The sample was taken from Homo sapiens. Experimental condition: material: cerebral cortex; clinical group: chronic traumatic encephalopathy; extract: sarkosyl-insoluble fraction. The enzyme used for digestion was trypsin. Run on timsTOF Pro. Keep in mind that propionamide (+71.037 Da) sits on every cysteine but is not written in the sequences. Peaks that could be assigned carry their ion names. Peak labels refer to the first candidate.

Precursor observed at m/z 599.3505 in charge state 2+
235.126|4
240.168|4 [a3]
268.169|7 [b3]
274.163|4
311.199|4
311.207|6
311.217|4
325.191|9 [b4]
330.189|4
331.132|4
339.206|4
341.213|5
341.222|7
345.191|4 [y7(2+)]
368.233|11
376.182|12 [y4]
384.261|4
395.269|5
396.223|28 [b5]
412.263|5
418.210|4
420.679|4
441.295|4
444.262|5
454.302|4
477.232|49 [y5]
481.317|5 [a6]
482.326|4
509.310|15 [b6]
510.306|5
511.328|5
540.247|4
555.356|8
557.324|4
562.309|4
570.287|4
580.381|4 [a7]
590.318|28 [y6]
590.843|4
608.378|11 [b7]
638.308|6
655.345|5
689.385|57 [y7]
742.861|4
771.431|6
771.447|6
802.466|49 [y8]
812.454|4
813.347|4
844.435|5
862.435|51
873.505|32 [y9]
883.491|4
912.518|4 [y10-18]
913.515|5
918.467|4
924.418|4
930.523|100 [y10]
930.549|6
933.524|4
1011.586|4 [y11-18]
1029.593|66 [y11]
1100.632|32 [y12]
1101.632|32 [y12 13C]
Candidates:
- PAVGAIVLTGGDK, secure, 99%
Chemical formula: C53H92N14O17
Mass error: +8.3 ppm
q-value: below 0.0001
Order not shown by the fragments: G10-K13